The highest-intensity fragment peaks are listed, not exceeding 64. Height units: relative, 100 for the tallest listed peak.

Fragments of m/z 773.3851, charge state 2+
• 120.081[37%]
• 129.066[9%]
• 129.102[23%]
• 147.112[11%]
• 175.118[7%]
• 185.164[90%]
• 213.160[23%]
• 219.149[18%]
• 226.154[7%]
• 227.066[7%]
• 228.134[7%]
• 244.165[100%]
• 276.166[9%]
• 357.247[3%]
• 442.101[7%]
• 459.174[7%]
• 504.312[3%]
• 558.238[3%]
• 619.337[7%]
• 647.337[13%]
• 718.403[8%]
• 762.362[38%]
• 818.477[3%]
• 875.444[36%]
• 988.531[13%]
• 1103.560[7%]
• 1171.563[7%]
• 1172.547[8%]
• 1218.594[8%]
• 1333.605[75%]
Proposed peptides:
- VIDDDLLDEIETR, probability 99%
Modifications: none | Precursor mass error: -0.9 ppm | Matched intensity: 55% | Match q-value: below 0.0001 | Observed mass: 1544.756 Da
Interpreted peaks:
ion	m/z
y1	175.118
a2	185.164
b2	213.160
y2	276.166
IDDD internal	459.174
b5	558.238
y5	647.337
y6	762.362
y7	875.444
y8	988.531
y9	1103.560
y10	1218.594
y11	1333.605

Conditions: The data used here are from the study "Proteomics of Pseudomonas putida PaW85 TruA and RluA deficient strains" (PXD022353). The sample was taken from Pseudomonas putida KT2440. Sample conditions: strain: PaW85 (KT2440 isogenic); material: whole cells; genotype: wild type; medium: M9 glucose + casamino acids; time: mid-log phase. Cleavage enzyme: trypsin. The instrument was LTQ Orbitrap XL.